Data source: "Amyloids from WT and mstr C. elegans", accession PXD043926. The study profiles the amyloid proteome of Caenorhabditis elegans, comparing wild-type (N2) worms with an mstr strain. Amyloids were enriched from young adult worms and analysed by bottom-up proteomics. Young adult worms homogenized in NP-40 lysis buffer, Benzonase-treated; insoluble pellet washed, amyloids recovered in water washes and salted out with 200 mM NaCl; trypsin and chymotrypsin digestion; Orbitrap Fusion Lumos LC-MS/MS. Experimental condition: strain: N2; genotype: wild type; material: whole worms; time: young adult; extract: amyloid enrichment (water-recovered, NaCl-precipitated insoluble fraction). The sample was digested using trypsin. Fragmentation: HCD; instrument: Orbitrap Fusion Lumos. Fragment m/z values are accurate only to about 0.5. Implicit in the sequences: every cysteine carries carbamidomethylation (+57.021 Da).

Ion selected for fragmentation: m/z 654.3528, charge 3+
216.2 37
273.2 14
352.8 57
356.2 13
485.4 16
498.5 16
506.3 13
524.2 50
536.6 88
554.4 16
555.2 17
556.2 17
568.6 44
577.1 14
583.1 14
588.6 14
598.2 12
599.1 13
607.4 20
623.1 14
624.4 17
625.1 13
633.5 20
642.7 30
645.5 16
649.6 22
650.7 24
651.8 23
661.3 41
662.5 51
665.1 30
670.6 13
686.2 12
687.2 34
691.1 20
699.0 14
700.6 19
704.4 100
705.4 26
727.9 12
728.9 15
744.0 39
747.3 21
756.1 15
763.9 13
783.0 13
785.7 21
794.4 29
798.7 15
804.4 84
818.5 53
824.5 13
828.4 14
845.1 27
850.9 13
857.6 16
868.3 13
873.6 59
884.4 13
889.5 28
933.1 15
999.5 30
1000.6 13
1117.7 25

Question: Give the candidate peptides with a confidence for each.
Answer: NTGTTLAGKDLANPTAFIR, 0.99

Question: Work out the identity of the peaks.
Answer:
- 704.4: y6
- 536.6: b11++
- 873.6: y17++
- 352.8: y6++
- 818.5: y7
- 744.0: y14++
- 216.2: b2
- 687.2: y13++
- 794.4: y15++
- 889.5: y8
- 845.1: y16++
- 705.4: y6 M+1
- 1117.7: y10
- 607.4: y5
- 273.2: b3
- 356.2: b4-H2O
- 763.9: b16++
- 506.3: y4